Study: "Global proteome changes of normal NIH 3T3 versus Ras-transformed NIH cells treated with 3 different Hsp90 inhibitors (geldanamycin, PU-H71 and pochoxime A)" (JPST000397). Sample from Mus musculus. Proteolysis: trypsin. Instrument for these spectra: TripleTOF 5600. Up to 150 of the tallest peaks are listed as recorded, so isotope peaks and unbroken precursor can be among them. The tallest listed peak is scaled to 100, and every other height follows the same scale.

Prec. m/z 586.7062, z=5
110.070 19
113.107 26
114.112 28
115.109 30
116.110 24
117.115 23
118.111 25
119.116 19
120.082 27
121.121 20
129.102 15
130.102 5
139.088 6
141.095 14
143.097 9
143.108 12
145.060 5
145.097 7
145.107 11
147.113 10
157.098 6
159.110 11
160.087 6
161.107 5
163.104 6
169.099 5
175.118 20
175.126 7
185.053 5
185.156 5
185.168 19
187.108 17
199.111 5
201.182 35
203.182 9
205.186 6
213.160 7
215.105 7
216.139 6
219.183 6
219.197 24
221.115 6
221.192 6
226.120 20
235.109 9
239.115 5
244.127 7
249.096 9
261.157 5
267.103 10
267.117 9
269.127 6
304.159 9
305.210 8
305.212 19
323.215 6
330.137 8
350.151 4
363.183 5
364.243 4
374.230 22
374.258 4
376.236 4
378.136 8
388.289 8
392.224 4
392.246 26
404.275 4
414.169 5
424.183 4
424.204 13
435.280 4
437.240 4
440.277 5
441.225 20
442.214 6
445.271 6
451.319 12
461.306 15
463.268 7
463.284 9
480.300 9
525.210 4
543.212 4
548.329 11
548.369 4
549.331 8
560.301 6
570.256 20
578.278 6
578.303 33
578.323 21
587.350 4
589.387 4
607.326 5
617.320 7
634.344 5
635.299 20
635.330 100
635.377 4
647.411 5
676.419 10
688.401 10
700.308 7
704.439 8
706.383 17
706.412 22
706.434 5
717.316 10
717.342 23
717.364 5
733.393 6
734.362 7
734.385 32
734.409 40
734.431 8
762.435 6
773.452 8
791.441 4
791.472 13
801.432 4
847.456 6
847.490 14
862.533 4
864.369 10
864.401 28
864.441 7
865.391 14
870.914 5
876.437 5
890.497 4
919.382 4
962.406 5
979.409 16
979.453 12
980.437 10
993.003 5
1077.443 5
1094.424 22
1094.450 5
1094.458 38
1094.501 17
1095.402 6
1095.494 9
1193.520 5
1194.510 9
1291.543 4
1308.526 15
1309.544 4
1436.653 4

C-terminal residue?
Arginine, written R.

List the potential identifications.
  (itraq8)-SADGVIVSGVK(itraq8)DVDDFFEHER (confidence 0.99)

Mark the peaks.
b4 635.330
b5 734.409
y8 1094.458
b3 578.303
reporter 115.109
reporter 114.112
y6 864.401
reporter 113.107
b1 392.246
reporter 118.111
reporter 116.110
reporter 117.115
y5 717.342
y1 175.118
y3 441.225
reporter 121.121
y4 570.256
reporter 119.116
intact tag 305.212
imm H 110.070
y7 979.409
y10 1308.526
b6 847.490
b2 463.284
y2 304.159
y5-17 700.308
b4-18 617.320
internal K(itraq8)DVD 762.435
y3(2+) 221.115
b2-18 445.271
b3-18 560.301
y8-17 1077.443
y9 1193.520
y11(2+) 870.914
y7-17 962.406
a1 364.243
a2 435.280
y10-17 1291.543